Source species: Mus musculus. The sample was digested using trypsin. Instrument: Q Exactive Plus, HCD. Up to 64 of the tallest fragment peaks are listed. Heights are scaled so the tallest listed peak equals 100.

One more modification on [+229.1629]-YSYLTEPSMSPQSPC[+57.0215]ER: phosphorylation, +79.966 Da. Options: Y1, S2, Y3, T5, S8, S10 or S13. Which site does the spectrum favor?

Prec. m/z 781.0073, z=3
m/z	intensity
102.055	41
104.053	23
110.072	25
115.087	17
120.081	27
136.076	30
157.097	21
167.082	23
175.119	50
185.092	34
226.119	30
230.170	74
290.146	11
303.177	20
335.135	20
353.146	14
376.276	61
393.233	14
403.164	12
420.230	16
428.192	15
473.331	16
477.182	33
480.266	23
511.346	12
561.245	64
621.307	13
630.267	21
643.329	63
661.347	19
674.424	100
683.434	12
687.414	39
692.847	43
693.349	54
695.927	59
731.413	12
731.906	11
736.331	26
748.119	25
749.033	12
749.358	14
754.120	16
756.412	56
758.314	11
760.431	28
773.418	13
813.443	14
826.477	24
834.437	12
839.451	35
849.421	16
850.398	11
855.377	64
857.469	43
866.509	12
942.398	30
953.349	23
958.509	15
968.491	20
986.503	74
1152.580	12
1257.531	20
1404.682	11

The modification is assigned to S13: [+229.1629]-YSYLTEPSMSPQS[+79.9663]PC[+57.0215]ER. Judged by y7^2 at 477.182 and y7 at 953.349, the fit is to S13 and not to S10. S13, not S8, is consistent with y7^2 at 477.182 and y7 at 953.349. The assignment to S13 agrees with y7^2 at 477.182, b5 at 857.469 and b6 at 986.503, while the assignment to T5 does not.

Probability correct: 0.99
Marked peaks: 986.503 = b6 | 230.170 = tag ion | 855.377 = y7-98 | 561.245 = y4 | 643.329 = b3 | 756.412 = b4 | 175.119 = y1 | 857.469 = b5 | 102.055 = immonium E | 839.451 = b5-18 | 185.092 = int(PS) | 477.182 = y7^2 | 226.119 = int(PQ) | 136.076 = immonium Y | 167.082 = int(PS-18) | 104.053 = immonium M | 953.349 = y7 | 480.266 = b2 | 157.097 = int(PS-28) | 630.267 = y5-98 | 968.491 = b6-18 | 1257.531 = y11-98 | 428.192 = y7-98^2 | 958.509 = a6 | 393.233 = b1 | 1152.580 = b8-18 | 403.164 = int(PSMS)